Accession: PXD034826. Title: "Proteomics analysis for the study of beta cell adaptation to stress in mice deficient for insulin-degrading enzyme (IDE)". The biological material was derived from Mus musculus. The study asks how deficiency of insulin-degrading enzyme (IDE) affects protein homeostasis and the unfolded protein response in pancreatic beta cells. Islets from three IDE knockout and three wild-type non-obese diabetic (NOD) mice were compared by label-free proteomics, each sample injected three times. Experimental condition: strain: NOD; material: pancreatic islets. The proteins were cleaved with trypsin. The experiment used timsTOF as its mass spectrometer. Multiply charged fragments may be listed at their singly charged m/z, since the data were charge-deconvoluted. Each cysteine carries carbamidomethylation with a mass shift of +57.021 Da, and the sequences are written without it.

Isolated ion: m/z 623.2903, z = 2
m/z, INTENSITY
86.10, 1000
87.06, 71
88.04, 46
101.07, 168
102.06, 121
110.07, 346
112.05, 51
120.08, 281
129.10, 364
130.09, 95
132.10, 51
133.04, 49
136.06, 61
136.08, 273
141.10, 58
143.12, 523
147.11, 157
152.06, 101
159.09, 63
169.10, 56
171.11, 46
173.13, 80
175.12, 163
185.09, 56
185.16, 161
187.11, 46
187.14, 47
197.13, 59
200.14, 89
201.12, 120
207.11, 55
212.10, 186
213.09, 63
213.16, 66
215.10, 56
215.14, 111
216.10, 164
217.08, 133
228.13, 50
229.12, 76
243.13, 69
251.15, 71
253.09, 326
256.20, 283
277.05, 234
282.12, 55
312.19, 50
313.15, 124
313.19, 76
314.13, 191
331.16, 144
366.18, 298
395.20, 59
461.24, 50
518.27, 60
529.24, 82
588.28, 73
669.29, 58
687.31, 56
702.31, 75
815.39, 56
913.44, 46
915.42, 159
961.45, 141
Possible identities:
- DHLYGTLDPNT	99%
Bond coverage: 5 of 10
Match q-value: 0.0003
Source protein: Cytoplasmic dynein 1 heavy chain 1 (Dync1h1, Q9JHU4)
Location: 2260-2270
Organism: Mus musculus
Observed mass: 1244.566 Da
Specificity: one end was not made by the enzyme
Residues the ladder does not order: D1-H2, G5-T6, L7-D8, P9-T11
Fragment ions:
y3	331.16
b2	253.09
b3	366.18
b4	529.24
b6	687.31
b8	915.42
y1-H2O	102.06
y2-H2O	216.10
y2-NH3	217.08
y3-H2O	313.15
y3-NH3	314.13
b6-H2O	669.29
a1	88.04
int. DP-CO	185.09
int. TL-CO	187.14
int. TL-H2O	197.13
int. LD-CO	201.12
int. PN	212.10
int. DP	213.09
int. TL	215.14
int. LD	229.12
int. HL	251.15
imm L/I	86.10
imm N	87.06
imm H	110.07
imm Y	136.08